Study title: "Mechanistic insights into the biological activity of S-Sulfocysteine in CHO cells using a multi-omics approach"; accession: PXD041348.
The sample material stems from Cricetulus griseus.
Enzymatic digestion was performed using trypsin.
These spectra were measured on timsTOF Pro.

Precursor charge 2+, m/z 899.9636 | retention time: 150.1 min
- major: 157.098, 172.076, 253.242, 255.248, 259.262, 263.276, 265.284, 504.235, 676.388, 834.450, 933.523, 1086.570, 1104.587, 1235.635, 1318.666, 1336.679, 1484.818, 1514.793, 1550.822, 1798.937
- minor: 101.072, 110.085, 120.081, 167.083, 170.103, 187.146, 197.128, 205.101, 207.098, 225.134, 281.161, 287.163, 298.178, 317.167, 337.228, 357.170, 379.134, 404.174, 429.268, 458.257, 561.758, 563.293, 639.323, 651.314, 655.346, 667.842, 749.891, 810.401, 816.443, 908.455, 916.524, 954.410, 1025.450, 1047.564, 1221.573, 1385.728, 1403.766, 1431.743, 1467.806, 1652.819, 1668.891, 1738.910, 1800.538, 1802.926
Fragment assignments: 563.293 is b2; 676.388 is b3; 816.443 is b5-18; 834.450 is b5; 933.523 is b6; 1047.564 is b7; 1086.570 is b8-18; 1104.587 is b8; 1235.635 is b9; 1318.666 is b10-18; 1336.679 is b10; 1431.743 is b11-18; 1550.822 is b12; 1798.937 is parent
Possible sequences:
1. [TMTpro]-EELGTVNGMTITMV (99%)
Molecular formula: C70[13C]7H132N16[15N]2O26S2
Calculated monoisotopic mass: 1797.9177 Da
Mass error: -2.8 ppm
Matched intensity: 33%
Backbone bonds with an ion: 9 of 13
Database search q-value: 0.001
Measured neutral mass: 1797.913 Da
Peptide ends: one end was not made by the enzyme